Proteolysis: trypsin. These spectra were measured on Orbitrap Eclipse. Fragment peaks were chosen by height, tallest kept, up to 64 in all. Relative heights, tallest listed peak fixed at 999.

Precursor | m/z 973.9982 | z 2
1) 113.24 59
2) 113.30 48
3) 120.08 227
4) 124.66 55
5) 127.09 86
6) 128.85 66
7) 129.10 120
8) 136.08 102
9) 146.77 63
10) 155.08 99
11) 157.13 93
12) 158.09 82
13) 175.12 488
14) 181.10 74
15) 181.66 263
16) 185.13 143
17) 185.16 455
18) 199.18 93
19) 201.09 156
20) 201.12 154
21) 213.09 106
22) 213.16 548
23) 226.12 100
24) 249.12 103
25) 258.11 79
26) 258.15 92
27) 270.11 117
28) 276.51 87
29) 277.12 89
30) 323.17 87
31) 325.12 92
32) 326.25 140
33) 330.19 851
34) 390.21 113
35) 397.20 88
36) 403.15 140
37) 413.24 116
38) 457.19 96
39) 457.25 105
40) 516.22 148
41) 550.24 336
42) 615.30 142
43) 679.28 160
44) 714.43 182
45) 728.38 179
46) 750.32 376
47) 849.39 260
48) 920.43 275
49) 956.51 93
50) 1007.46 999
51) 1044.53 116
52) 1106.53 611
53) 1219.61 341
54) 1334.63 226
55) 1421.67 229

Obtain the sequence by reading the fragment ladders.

The neutral mass calculated from the precursor m/z 973.9982 and charge 2+ is 1945.982 Da.

y-ion series, C-terminus onward, starting at 19.018 (water plus a proton):
y1 175.12: +156.10 = R
y? 390.21: +215.09 = a gap that may be N + T, or Q + S (this step gives no order)
y? 550.24: +160.03 = C(+57.02)
y? 679.28: +129.04 = E
y? 750.32: +71.04 = A
y? 849.39: +99.07 = V
y? 920.43: +71.04 = A
y? 1007.46: +87.03 = S
y? 1106.53: +99.07 = V
y? 1219.61: +113.08 = L/I
y? 1334.63: +115.02 = D
y? 1421.67: +87.04 = S
Interval from the last y ion to the full peptide (MH+): 525.32 = residues not identified by this step

Start at 1.007 (a proton) and follow the b series from the N-terminus:
b2 213.16: +212.15 = a gap that may be L/I + V (this step gives no order)
b3 326.25: +113.09 = L/I
b? 728.38: +402.13 = residues not identified by this step

Joining the ladders at b 326.25 and y 1421.67: 200.08 = a gap that may be A + E (this step gives no order)

Combined: (212.15 Da)L(200.08 Da)SDLVSAVAEC(+57.02)(215.09 Da)R. These steps give only the mass of each gap. I and L are not distinguished.

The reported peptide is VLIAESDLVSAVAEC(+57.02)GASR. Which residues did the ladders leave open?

VL weighs 212.152, for the gap of 212.15.
AE weighs 200.080, for the gap of 200.08.
GAS weighs 215.091, for the gap of 215.09.
Peptide mass: 1945.978 Da (calculated).

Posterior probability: 99%
Peak assignments: [(157.13, "internal IA-CO"), (158.09, "y1-NH3"), (175.12, "y1"), (185.13, "internal IA"), (185.16, "a2"), (201.09, "internal AE"), (213.16, "b2"), (258.15, "internal VSA"), (326.25, "b3"), (390.21, "y4"), (550.24, "y5"), (679.28, "y6"), (728.38, "b7"), (750.32, "y7"), (849.39, "y8"), (920.43, "y9"), (1007.46, "y10"), (1106.53, "y11"), (1219.61, "y12"), (1334.63, "y13"), (1421.67, "y14")]